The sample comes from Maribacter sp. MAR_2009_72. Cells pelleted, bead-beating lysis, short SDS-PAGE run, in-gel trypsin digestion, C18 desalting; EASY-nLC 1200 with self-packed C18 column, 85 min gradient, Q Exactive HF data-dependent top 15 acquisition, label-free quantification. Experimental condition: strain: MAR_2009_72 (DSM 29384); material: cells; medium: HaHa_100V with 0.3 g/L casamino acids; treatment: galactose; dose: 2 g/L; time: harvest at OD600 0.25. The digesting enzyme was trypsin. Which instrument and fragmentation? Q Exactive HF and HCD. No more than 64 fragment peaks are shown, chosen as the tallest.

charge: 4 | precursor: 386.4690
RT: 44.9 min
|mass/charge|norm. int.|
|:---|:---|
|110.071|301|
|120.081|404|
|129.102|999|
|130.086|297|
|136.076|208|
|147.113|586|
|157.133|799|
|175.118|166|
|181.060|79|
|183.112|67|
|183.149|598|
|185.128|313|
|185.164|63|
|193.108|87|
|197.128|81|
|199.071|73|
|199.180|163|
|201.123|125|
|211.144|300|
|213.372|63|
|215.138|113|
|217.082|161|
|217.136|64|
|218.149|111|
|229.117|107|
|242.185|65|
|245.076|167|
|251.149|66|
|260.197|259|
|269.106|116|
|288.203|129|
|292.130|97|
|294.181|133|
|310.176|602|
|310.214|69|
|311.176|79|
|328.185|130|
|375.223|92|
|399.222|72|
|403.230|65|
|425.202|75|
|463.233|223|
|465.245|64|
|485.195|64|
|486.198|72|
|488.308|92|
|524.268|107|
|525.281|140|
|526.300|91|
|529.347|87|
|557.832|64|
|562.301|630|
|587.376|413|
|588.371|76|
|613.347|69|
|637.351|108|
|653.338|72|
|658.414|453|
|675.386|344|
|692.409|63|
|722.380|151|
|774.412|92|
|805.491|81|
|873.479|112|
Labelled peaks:
110.071	imm. H
129.102	y1-H2O
130.086	y1-NH3
136.076	imm. Y
147.113	y1
157.133	a2
185.128	b2
310.176	y2
328.185	internal-IVD
425.202	y3
465.245	internal-HIVD
524.268	y4
557.832	y9^2
613.347	y10-H2O^2
637.351	y5
774.412	y6
873.479	y7
Call: AIDELKVHIVDYK, 0.99
Formula: C71H115N17O21
Calculated mass: 1541.8453 Da
Mass error: +1.0 ppm
Intensity explained: 40%
Measured neutral mass: 1541.847 Da